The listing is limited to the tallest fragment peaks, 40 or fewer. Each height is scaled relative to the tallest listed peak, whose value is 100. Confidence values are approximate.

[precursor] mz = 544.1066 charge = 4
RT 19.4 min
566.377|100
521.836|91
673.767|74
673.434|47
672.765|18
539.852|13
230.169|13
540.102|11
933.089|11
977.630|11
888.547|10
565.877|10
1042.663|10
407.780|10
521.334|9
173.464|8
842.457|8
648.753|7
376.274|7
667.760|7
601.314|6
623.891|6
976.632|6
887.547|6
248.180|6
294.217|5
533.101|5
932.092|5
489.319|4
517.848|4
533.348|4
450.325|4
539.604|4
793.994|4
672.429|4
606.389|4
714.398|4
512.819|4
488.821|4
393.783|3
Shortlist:
* (tmt)-K(tmt)LNLDPSTIK(tmt)K(tmt) | 99%
Modified residues: a TMT 6/10/11-plex tag on the N-terminus, a TMT 6/10/11-plex tag on K1, a TMT 6/10/11-plex tag on K10 and a TMT 6/10/11-plex tag on K11 | Chemical formula: C88[13C]16H181N19[15N]4O25 | Monoisotopic mass: 2172.4017 Da | Mass error: -2.0 ppm | Share of listed intensity explained: 49% | Backbone bonds with an ion: 6 of 10 | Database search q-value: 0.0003 | Protein: NAD-specific glutamate dehydrogenase (CTHT_0027020, G0S6V6) | Organism: Chaetomium thermophilum | Order not fixed by the main ion series: L2-N3, S7-K10
Annotated peaks:
mz,ion
230.169,tag ion
294.217,b1++
376.274,y1
407.780,b3++
517.848,y5++
521.836,b5++
539.604,parent-H2O++++
539.852,parent-NH3++++
540.102,parent-NH3++++ M+1
566.377,y6++
623.891,y7++
793.994,y10++
1042.663,b5

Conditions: organism=Thermochaetoides thermophila. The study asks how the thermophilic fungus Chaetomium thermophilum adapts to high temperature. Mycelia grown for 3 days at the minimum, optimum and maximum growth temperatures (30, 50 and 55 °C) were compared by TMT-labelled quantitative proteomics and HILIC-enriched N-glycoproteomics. Sample conditions: strain: CGMCC 3.17990; material: mycelium; medium: CCM medium; time: 3 days growth; temperature: 30, 50 and 55 °C mixed in one TMT set; fraction: 11. Peptides were generated by digestion with trypsin. Measured on Q Exactive Plus (HCD).